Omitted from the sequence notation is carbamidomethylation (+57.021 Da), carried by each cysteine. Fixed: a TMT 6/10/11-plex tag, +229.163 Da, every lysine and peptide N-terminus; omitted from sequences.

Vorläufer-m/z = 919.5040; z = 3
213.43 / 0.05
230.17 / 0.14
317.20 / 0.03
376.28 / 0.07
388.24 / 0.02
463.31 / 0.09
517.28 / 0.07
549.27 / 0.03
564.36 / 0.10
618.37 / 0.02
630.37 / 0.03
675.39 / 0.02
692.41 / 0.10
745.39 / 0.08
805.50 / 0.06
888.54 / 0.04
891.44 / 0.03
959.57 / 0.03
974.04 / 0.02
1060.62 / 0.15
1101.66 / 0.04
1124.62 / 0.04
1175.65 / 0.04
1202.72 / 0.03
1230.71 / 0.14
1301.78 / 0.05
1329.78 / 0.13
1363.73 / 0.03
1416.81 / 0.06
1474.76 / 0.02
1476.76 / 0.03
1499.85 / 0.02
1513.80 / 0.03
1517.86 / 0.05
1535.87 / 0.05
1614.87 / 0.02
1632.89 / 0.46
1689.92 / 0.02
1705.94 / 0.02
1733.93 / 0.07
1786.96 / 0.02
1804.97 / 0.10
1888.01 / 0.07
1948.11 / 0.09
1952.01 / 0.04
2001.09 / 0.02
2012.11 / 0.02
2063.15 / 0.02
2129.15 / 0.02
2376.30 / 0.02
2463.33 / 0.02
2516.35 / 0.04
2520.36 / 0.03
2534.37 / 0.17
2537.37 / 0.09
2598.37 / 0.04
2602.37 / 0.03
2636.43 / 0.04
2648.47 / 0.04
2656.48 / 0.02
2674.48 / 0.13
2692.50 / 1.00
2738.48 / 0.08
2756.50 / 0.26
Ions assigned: {"y(1) +K": 376.28, "y(2) +S": 463.31, "y(3) +T": 564.36, "y(4) +Q": 692.41, "y(5) +I": 805.50, "y(8) +TAM[Oxidation]": 1124.62, "b(1) +S": 317.20, "b(2) +A": 388.24, "b(3) +E": 517.28, "b(4) +L": 630.37, "b(6) +NK": 1101.66, "b(7) +E": 1230.71, "b(8) +V": 1329.78, "b(9) +S": 1416.81, "b(10) +T": 1517.86, "b(11) +N[Deamidated]": 1632.89, "b(12) +T": 1733.93, "b(13) +A": 1804.97, "b(14) +M[Oxidation]": 1952.01, "y(4)-NH3": 675.39, "y(6)-CH4SO": 888.54, "y(7)-CH4SO": 959.57, "y(8)-CH4SO": 1060.62, "y(9)-CH4SO": 1175.65, "y(11)-CH4SO": 1363.73, "y(15)-CH4SO": 2063.15, "y(18)-CH4SO": 2376.30, "b(10)-H2O": 1499.85, "b(11)-H2O": 1614.87, "b(13)-H2O": 1786.96, "b(14)-CH4SO": 1888.01, "b(15)-CH4SO": 2001.09, "b(16)-CH4SO": 2129.15, "a(7)": 1202.72, "a(8)": 1301.78, "a(12)": 1705.94, "p": 2756.50, "cleaved tag": 230.17}
Candidate: SAELNKEVSTN[Deamidated]TAM[Oxidation]IQTSK [99%]
Formula: C108[13C]12H205N26[15N]3O41S; Calculated mass: 2755.4882 Da; Matched intensity: 55%; Backbone bonds with an ion: 17 of 18

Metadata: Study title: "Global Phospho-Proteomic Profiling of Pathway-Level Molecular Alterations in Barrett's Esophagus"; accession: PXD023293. The sample derives from Homo sapiens. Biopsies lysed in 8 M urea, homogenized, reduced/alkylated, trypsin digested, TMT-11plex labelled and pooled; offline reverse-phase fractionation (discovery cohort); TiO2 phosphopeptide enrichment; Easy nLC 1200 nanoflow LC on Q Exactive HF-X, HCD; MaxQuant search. Sample conditions: material: esophageal biopsy; multiplexed: Barrett's esophagus, paired adjacent normal and non-Barrett's control biopsies. Digestion: trypsin. Data acquired on Q Exactive HF-X. The software merged each recognised isotope cluster into one peak at charge 1.